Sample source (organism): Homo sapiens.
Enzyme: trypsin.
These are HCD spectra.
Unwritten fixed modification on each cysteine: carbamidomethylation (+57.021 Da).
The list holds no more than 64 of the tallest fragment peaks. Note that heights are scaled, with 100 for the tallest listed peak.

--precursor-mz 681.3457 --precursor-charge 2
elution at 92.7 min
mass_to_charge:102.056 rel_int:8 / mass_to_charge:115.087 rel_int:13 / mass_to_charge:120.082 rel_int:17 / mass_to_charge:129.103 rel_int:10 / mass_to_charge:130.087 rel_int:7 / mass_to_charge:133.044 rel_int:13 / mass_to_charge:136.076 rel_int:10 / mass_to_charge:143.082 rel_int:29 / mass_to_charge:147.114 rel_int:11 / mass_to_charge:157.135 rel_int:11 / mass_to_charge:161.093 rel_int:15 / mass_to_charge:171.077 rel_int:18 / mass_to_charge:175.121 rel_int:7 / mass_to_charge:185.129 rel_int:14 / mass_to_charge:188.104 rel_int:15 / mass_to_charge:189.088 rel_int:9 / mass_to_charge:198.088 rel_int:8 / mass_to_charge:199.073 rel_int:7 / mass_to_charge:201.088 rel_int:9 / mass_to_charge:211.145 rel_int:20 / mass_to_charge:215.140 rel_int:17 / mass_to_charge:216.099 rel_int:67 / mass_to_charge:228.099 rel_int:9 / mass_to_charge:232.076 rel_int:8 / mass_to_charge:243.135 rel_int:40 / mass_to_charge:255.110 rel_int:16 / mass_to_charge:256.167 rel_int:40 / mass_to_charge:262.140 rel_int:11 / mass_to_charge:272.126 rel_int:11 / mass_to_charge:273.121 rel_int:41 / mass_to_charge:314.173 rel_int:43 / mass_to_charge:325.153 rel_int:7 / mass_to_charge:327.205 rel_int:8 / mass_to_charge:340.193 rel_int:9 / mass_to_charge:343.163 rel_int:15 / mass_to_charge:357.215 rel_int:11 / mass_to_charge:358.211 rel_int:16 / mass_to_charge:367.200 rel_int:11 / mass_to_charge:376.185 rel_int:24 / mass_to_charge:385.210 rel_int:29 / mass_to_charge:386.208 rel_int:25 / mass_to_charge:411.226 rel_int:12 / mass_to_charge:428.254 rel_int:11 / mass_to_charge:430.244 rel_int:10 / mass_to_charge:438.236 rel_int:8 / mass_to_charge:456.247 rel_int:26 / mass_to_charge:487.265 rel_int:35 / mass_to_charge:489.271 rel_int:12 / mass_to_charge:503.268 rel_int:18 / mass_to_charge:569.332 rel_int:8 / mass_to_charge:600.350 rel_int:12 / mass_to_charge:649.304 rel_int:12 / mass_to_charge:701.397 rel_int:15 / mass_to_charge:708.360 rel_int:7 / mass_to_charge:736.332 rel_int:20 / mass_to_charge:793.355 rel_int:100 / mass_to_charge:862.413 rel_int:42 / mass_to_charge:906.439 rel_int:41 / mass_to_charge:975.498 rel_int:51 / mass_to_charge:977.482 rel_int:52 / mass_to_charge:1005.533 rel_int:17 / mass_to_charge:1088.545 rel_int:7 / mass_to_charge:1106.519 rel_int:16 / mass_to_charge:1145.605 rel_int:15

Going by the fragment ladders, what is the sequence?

The neutral mass is 1360.677 Da for the 2+ precursor at m/z 681.3457.

y series, C-terminal end first, starting from the mass of water plus a proton (19.018):
y1 147.114: +128.096 = K
y2 262.140: +115.026 = tentatively D
y3 376.185: +114.045 = N
y4 489.271: +113.086 = L/I
y5 649.304: +160.033 = C(+57.02)
y6 736.332: +87.028 = S
y7 793.355: +57.023 = G
y8 906.439: +113.084 = L/I
y9 977.482: +71.043 = A
y10 1106.519: +129.037 = E
Last y ion to MH+: 255.17 = possibly R + V (order not shown)

Here is the b series, read from the N-terminus and starting from a proton (1.007):
b2 143.082: +142.075 = tentatively A + A
b3 256.167: +113.085 = L/I
b4 385.210: +129.043 = E
b5 456.247: +71.037 = A
b6 569.332: +113.085 = L/I

What the steps support is <gap 142.075>LEALGSCLN<gap 115.026>K; they leave the rest open. Mass does not tell L from I, so L stands for either.

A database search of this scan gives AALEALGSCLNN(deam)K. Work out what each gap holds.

142.075 = AA (calculated 142.074)
115.026 = N(deam) (calculated 115.027)
Calculated mass 1360.666 Da; observed 1360.677 Da.

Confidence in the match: firm
Peak labels: 102.056 imm. E, 115.087 a2, 129.103 y1-18, 130.087 y1-17, 133.044 imm. C(cam), 143.082 b2, 147.114 y1, 256.167 b3, 262.140 y2, 314.173 int ALE, 343.163 int LNN(deam), 357.215 a4, 367.200 b4-18, 376.185 y3, 385.210 b4, 428.254 a5, 438.236 b5-18, 456.247 b5, 489.271 y4, 569.332 b6, 649.304 y5, 736.332 y6, 793.355 y7, 906.439 y8, 977.482 y9, 1106.519 y10